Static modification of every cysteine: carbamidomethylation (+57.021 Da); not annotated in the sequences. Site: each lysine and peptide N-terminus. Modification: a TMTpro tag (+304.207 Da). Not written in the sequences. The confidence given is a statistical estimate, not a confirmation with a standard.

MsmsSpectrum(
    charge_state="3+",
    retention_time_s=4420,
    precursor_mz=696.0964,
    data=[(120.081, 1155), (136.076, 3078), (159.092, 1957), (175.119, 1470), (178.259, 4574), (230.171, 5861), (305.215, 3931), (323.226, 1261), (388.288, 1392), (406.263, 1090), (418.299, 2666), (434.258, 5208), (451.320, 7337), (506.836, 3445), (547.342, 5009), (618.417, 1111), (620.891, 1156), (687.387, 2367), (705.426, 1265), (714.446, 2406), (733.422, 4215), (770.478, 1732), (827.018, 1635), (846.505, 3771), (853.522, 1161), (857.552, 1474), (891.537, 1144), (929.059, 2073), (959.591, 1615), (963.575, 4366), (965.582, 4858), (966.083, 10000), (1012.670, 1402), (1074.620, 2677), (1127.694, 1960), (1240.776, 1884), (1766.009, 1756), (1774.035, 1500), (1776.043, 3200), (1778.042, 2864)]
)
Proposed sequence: ELWIIDEKK, probability 0.99
PTMs: only the fixed ones
Molecular formula: C79[13C]21H163N15[15N]6O25
Share of listed intensity explained: 45%
Cleavages seen: 7 of 8
Source protein: Electron transfer flavoprotein-ubiquinone oxidoreductase, mitochondrial (Etfdh, Q921G7)
Protein positions: 276-284
Residues whose order the peaks leave open: E7-K8
Fragment matches: 451.320: y1; 434.258: b1; 547.342: b2; 733.422: b3; 305.215: tag ion; 846.505: b4; 506.836: y3(2+); 1074.620: b6; 1127.694: y4; 159.092: imm(W); 1240.776: y5; 770.478: y7(2+); 827.018: y8(2+); 959.591: b5; 1012.670: y3; 705.426: a3; 620.891: y5(2+); 406.263: a1

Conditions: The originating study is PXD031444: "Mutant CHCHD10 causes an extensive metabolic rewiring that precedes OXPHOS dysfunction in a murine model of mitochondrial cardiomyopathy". Sample from Mus musculus. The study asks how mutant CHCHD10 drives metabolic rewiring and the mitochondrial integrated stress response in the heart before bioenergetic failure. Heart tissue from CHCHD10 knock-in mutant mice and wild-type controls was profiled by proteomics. Sample details: material: heart. Digest: trypsin. The fragmentation method was HCD, and the measurements were made on Orbitrap Fusion Lumos.